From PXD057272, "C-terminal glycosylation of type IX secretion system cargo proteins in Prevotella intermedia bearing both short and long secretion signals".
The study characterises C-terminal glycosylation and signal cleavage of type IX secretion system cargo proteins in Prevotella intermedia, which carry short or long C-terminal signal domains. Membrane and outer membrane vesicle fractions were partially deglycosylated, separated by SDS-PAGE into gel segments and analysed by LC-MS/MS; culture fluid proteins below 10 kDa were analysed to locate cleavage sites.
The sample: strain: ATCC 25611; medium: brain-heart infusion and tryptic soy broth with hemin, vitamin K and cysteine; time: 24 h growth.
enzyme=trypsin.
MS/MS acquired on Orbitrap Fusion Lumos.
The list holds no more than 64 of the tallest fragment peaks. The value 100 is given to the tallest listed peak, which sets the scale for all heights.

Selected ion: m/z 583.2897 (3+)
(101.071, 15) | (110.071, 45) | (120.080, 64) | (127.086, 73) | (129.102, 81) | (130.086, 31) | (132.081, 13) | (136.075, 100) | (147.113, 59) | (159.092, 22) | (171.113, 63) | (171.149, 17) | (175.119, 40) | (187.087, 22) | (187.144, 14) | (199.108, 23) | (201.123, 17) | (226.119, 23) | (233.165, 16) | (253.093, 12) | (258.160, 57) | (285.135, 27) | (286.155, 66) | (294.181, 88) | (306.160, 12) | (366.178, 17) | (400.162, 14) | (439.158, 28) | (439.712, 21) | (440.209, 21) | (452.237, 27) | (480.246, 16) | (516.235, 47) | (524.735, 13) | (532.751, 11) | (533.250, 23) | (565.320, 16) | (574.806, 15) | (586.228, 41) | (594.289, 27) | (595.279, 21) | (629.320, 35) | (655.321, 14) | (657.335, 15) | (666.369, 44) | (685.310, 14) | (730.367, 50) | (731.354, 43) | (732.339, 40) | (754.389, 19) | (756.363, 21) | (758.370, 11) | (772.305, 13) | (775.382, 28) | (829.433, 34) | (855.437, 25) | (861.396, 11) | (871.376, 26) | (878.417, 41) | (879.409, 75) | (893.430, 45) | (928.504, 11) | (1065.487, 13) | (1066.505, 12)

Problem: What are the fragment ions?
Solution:
y1 +R 175.12
y4 +GM(ox)H 516.24
y5 +L 629.32
y6 +T 730.37
y7 +Y 893.43
y13 2+ 775.38
b2 +TP 199.11
b7 756.36
b8 +V 855.44
y4-CH4SO 452.24
y5-CH4SO 565.32
y6-CH4SO 666.37
y7-CH4SO 829.43
y8-CH4SO 928.50
a2 171.11
int(PPQGFQ) 655.32
int(PQGFQV) 657.34
Imm-Q 101.07
Imm-H 110.07
Imm-F 120.08
Imm-Y 136.08

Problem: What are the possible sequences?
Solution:
1. TPPQGFQVYTLGM(ox)HR, 99%

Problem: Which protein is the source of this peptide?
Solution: N-acetylmuramoyl-L-alanine amidase (PI172_0819, A0AAD1BFW5), residues 124 to 138 (shared; other genes: 13).

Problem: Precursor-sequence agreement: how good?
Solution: Calculated m/z: 583.2910; error: -2.2 ppm.

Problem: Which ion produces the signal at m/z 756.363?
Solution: The identity of the m/z 756.363 peak is b7: the first 7 residues (TPPQGFQ), charge 1+.

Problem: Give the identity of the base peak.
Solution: That peak, m/z 136.075, is Imm-Y: the immonium ion of tyrosine.